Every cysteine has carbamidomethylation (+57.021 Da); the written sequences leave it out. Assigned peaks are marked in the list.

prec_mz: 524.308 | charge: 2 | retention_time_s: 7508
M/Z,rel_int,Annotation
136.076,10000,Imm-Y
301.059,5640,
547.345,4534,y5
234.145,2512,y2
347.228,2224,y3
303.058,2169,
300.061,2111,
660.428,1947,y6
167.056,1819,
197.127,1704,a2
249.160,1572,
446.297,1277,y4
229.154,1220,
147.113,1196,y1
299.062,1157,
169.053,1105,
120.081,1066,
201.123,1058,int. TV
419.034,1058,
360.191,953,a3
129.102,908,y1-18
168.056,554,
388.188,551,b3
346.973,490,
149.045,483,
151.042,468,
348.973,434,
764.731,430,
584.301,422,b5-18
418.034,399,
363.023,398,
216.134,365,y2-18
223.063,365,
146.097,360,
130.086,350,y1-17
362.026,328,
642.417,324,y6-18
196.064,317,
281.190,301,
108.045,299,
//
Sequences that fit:
#1 (pyro)-QLYLTVLSK [very high]
PTMs: cyclisation to pyroglutamate on the N-terminus
Elemental formula: C50H82N10O14
Backbone bonds with an ion: 6 of 8
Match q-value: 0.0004
Species: Mus musculus
Precursor neutral mass: 1046.601 Da
Order not fixed by the main ion series: Q1-Y3

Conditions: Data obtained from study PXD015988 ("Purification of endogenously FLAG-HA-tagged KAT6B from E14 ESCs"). The sample was sourced from Mus musculus. Recorded for this sample: strain: E14 embryonic stem cells; material: nuclear extract; genotype: endogenous N-terminal FLAG-HA-tagged Kat6b; treatment: FLAG affinity purification, bait KAT6B; extract: anti-FLAG pull-down eluate, in-gel trypsin digest. The sample was digested using trypsin. MS2 spectra: HCD, acquired on Orbitrap Fusion Lumos.